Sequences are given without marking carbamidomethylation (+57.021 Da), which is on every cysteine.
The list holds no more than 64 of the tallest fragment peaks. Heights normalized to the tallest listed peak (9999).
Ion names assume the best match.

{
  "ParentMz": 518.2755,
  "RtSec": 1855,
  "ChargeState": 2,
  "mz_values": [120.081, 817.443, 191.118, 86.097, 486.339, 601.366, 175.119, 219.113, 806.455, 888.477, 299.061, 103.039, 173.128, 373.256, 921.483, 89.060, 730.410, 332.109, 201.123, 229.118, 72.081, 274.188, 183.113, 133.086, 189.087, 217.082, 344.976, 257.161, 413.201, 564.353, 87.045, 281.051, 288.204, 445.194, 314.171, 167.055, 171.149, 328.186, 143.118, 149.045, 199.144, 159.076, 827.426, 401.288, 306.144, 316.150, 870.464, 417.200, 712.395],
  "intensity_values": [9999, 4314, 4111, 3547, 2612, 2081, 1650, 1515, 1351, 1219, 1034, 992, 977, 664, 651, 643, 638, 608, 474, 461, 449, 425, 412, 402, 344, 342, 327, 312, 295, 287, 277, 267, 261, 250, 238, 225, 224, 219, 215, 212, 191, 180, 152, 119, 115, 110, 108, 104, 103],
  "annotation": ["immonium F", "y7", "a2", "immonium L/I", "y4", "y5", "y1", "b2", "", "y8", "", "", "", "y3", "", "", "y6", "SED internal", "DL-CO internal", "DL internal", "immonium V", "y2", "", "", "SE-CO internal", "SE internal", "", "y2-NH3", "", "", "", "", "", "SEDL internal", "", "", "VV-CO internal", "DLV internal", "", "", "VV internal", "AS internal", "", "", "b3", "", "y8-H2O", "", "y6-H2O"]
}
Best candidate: FASEDLVVR, probability 0.99
Mods: none; Calculated mass: 1034.5397 Da; Error: -3.1 ppm; Species: Mus musculus; Measured neutral mass: 1034.536 Da; Specificity: one end was not made by the enzyme

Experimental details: Source species: Mus musculus. The study asks whether intra-articular senolytic treatment (UBX0101, a p53/MDM2 interaction inhibitor) changes oxidative post-translational modifications (advanced glycation and lipoxidation end products) and protein abundance in knee joint cartilage of young and aged mice with surgically induced osteoarthritis. Young (10 week) and aged (19 month) male mice received anterior cruciate ligament transection and then vehicle or UBX0101 injections, and cartilage proteins were analysed by label-free proteomics. Enzyme used for proteolysis: trypsin. For these measurements the instrument was Q Exactive HF.